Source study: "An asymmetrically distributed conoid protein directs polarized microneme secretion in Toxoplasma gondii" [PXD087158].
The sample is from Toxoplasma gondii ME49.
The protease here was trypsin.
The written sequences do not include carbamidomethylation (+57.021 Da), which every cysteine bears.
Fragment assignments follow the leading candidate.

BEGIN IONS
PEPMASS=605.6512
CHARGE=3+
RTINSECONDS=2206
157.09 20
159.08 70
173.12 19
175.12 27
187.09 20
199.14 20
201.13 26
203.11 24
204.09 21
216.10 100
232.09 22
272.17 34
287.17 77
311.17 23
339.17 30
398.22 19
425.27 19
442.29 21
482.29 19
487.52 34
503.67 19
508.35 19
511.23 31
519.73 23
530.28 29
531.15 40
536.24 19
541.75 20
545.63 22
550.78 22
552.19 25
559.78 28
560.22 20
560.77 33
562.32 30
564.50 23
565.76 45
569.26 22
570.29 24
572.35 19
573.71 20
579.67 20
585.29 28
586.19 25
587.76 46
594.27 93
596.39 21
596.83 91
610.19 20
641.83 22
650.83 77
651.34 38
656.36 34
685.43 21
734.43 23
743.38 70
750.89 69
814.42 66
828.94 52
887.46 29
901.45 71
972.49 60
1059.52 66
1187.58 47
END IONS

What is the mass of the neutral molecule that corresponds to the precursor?
Applying (m/z − 1.00728) × 3 yields 1813.932 Da.

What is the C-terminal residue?
R, arginine.

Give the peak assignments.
{"175.12": "y1 +R", "482.29": "y4 +GHL", "743.38": "y7 +SSS", "814.42": "y8 +A", "901.45": "y9 +S", "972.49": "y10 +A", "1059.52": "y11 +S", "1187.58": "y13 +GA", "650.83": "y14²⁺ +L", "750.89": "y16²⁺ +SL", "828.94": "y18²⁺ +GV", "159.08": "b2 +SA", "216.10": "b3 +G", "585.29": "y13-H2O²⁺", "641.83": "y14-H2O²⁺"}

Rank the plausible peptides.
SAGVSLLGASASASSSGHLR
Match probability: 99%

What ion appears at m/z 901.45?
The ion observed at m/z 901.45 is y9. It represents the last 9 residues (SASSSGHLR), charge 1+.

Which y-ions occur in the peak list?
y1, y4, y7, y8, y9, y10, y11, y13, y14, y16 and y18.

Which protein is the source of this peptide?
GYF domain-containing protein (TGME49_298610, A0A125YK80), residues 1278 to 1297.